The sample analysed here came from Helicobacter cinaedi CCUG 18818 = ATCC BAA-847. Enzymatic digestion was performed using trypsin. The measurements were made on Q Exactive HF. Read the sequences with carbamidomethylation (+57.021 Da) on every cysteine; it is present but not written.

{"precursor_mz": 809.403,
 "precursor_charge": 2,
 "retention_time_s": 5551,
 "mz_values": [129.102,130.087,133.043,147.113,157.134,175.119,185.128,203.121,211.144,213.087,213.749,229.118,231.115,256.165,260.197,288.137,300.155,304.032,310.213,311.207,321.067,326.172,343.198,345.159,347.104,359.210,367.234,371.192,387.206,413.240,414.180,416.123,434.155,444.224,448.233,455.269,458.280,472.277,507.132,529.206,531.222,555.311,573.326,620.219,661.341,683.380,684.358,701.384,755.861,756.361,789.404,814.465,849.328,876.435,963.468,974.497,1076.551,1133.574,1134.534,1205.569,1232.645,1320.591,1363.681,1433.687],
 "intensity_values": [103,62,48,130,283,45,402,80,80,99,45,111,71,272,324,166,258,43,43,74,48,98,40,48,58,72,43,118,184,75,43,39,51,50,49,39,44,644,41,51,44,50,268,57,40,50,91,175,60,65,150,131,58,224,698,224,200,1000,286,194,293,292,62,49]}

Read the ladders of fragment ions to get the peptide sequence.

A neutral mass of 1616.791 Da follows from the precursor at m/z 809.403 with charge 2+.

y ladder, read from the C-terminal end, beginning with water plus a proton (19.018):
y1 147.113: +128.095 = K
y2 260.197: +113.084 = L/I
y4 472.277: +212.080 = possibly D + P
y5 573.326: +101.049 = T
y6 701.384: +128.058 = Q
y7 814.465: +113.081 = L/I
y8 974.497: +160.032 = C(+57.02)
y9 1134.534: +160.037 = C(+57.02)
y10 1205.569: +71.035 = A
y11 1320.591: +115.022 = D
y12 1433.687: +113.096 = L/I
Taking the last y ion from MH+ leaves 184.11 = possibly A + L/I

Beginning at a proton (1.007), read the b ions from the N-terminus:
b2 185.128: +184.121 = possibly A + L/I
b4 413.240: +228.112 = possibly D + L/I, or E + V, or M + P

What the steps support is [184.121]LDACCLQT[212.080]LK; they leave the rest open. Each L may be isoleucine.

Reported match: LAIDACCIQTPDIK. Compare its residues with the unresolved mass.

- LA: calculated 184.121, observed 184.121
- PD: calculated 212.080, observed 212.080
Its calculated mass is 1616.790 Da, and the precursor gives 1616.791.

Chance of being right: 0.99
Marked peaks: {"472.277": "y4", "185.128": "b2", "260.197": "y2", "1320.591": "y11", "1134.534": "y9", "157.134": "a2", "573.326": "y5", "300.155": "internal-AID", "974.497": "y8", "1205.569": "y10", "701.384": "y6", "814.465": "y7", "147.113": "y1", "371.192": "internal-AIDA", "129.102": "y1-H2O", "326.172": "internal-PDI", "684.358": "y6-NH3", "413.240": "b4", "130.087": "y1-NH3", "347.104": "internal-DAC", "434.155": "internal-CCI", "555.311": "y5-H2O", "683.380": "y6-H2O", "1433.687": "y12", "133.043": "immonium C(cam)", "507.132": "internal-DACC", "343.198": "internal-IQT"}
Probably mixed in: VGVMVGISSGANVAMAR/2 at m/z 809.92, with y1 175.119, b3 256.165, b4 387.206, y4 448.233, y6 661.341, y8 789.404, y9 876.435, y10 963.468, y11 1076.551, y12 1133.574, y13 1232.645, y14 1363.681